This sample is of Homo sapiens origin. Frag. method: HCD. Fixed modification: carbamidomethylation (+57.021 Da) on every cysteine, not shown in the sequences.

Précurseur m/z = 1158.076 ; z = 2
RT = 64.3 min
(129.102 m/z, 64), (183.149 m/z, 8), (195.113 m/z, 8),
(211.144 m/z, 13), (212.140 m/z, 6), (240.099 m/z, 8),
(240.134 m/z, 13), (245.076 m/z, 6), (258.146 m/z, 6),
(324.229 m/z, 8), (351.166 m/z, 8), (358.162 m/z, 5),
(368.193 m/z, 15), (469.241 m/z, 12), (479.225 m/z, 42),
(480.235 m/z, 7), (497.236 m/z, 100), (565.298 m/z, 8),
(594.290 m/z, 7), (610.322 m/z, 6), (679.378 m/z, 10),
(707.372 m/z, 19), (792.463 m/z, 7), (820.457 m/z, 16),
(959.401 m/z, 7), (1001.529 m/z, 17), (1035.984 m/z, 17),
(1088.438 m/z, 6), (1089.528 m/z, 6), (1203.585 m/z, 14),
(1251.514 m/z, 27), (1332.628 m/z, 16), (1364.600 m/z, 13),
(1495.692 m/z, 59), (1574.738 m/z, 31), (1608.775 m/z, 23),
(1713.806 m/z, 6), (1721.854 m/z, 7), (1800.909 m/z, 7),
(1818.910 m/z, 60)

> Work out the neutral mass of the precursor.
2314.137 Da, where the mass equals 2 times (m/z − 1.00728).

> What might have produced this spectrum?
(pyro)-QQKEPLIYESDRDGAIEDII, very strong

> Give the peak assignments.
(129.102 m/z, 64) [?], (183.149 m/z, 8) [int PL-28], (195.113 m/z, 8) [?],
(211.144 m/z, 13) [int PL], (212.140 m/z, 6) [?], (240.099 m/z, 8) [b_2],
(240.134 m/z, 13) [int KE-18], (245.076 m/z, 6) [int ED], (258.146 m/z, 6) [int KE],
(324.229 m/z, 8) [int PLI], (351.166 m/z, 8) [b_3-17], (358.162 m/z, 5) [int IED],
(368.193 m/z, 15) [b_3], (469.241 m/z, 12) [a_4], (479.225 m/z, 42) [b_4-18],
(480.235 m/z, 7) [?], (497.236 m/z, 100) [b_4], (565.298 m/z, 8) [?],
(594.290 m/z, 7) [b_5], (610.322 m/z, 6) [?], (679.378 m/z, 10) [a_6],
(707.372 m/z, 19) [b_6], (792.463 m/z, 7) [a_7], (820.457 m/z, 16) [b_7],
(959.401 m/z, 7) [?], (1001.529 m/z, 17) [y_9], (1035.984 m/z, 17) [b_18^2+],
(1088.438 m/z, 6) [?], (1089.528 m/z, 6) [?], (1203.585 m/z, 14) [y_11],
(1251.514 m/z, 27) [?], (1332.628 m/z, 16) [y_12], (1364.600 m/z, 13) [?],
(1495.692 m/z, 59) [y_13], (1574.738 m/z, 31) [?], (1608.775 m/z, 23) [y_14],
(1713.806 m/z, 6) [b_15], (1721.854 m/z, 7) [y_15], (1800.909 m/z, 7) [y_16-18],
(1818.910 m/z, 60) [y_16]

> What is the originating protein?
Formin-like protein 1 (FMNL1, O95466), residues 1050 to 1069.

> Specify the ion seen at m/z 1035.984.
What appears at m/z 1035.984 is b_18^2+, namely the first 18 residues (QQKEPLIYESDRDGAIED), charge 2+.

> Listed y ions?
y9, y11, y12, y13, y14, y15 and y16.

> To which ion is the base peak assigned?
Identity of m/z 497.236: b_4 - the first 4 residues (QQKE), charge 1+.